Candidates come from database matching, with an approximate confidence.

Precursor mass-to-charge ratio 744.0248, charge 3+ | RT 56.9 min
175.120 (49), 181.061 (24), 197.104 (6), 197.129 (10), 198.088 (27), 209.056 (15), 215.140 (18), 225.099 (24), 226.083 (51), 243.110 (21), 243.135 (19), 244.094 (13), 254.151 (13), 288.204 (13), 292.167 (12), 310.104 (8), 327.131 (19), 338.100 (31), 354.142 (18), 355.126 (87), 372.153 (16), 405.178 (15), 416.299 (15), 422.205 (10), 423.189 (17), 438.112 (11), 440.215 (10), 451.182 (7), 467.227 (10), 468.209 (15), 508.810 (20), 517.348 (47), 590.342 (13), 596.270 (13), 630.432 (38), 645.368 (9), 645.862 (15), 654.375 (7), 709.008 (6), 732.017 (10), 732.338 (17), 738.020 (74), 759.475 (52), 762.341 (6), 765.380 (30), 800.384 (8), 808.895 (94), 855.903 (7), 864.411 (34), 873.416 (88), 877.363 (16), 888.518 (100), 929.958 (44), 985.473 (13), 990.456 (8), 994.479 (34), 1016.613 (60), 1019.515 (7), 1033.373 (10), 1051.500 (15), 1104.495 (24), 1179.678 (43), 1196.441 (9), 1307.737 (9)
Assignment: QNELESC[+119.0041]QYKEEITKLR
Estimated probability: 90%
Other possibilities: none
PTMs: cysteinylation on C7 | Elemental formula: C92H152N26O34S2 | Calculated monoisotopic mass: 2229.0406 Da | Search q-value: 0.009
Fragment assignments: 175.12 y1, 197.13 internal IT-H2O, 215.14 internal IT, 225.10 b2-H2O, 226.08 b2-NH3, 243.11 b2, 243.14 internal EL, 244.09 internal NE, 288.20 y2, 292.17 internal YK, 354.14 b3-H2O, 355.13 b3-NH3, 372.15 b3, 416.30 y3, 438.11 internal SC[+119.0041]Q, 467.23 b4-H2O, 468.21 b4-NH3, 508.81 y8++, 517.35 y4, 590.34 y9++, 596.27 b5-H2O, 630.43 y5, 645.37 y10-H2O++, 645.86 y10-NH3++, 654.38 y10++, 738.02 precursor-H2O+++, 759.48 y6, 765.38 y11++, 800.38 y12-NH3++, 808.90 y12++, 864.41 y13-H2O++, 873.42 y13++, 888.52 y7, 929.96 y14++, 985.47 y15-H2O++, 994.48 y15++, 1016.61 y8, 1033.37 b8-H2O, 1051.50 y16++, 1179.68 y9, 1196.44 b9-H2O, 1307.74 y10

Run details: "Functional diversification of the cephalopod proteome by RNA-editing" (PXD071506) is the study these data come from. Organisms in this study: Homo sapiens and Doryteuthis pealeii. Enzyme used for proteolysis: trypsin. Acquisition details: instrument Orbitrap Exploris 480, fragmentation HCD.